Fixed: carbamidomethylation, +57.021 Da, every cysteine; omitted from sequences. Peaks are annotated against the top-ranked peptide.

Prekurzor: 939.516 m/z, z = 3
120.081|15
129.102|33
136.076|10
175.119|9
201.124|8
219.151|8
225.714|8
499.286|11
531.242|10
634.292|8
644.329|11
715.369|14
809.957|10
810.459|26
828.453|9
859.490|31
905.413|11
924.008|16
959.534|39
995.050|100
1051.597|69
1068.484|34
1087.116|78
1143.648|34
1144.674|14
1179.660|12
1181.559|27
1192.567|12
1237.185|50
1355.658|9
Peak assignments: 175.119 y1, 809.957 y15^2+, 859.490 y16^2+, 924.008 y17^2+, 959.534 y18^2+, 995.050 y19^2+, 1051.597 y20^2+, 1087.116 y21^2+, 1143.648 y22^2+, 531.242 b5, 644.329 b6, 715.369 b7, 828.453 b8, 136.076 imm(Y)
Rank 1: SEKDALAIAAEVGYPVVVRPSYVLGGR [90%]
Modified residues: none; Explained intensity: 60%; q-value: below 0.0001; Protein match: Carbamoyl phosphate synthase arginine-specific large chain, chloroplastic (A0A3Q7H3D4); Organism: Solanum lycopersicum; Observed mass: 2815.526 Da

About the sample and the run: Source species: Solanum lycopersicum. Recorded for this sample: strain: Micro-Tom; material: stamens from 10 mm floral buds. Cleaved with trypsin. Instrument for these spectra: Q Exactive.